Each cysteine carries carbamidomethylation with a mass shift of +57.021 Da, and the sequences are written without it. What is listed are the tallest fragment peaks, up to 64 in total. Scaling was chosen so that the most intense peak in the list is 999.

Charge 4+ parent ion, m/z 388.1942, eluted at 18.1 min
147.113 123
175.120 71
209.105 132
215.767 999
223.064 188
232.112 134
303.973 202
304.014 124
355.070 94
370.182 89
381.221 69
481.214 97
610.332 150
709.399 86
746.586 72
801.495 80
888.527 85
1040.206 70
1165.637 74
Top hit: AHSGQVTCVAASPHK
Certainty: good
Calculated mass: 1548.7467 Da
Error: +0.6 ppm
Matched intensity: 22%
Bonds covered: 6 of 14
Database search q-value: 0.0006
Species: Bos taurus
Annotated peaks:
610.33 y6
209.11 b2
147.11 y1
481.21 b5
709.40 y7
381.22 y3

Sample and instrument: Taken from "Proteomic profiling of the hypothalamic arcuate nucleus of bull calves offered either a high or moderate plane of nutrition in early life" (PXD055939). Organism(s): Bos taurus. Sample conditions: material: hypothalamic arcuate nucleus. Proteolysis was carried out with trypsin. Instrument and fragmentation method: Q Exactive HF, HCD.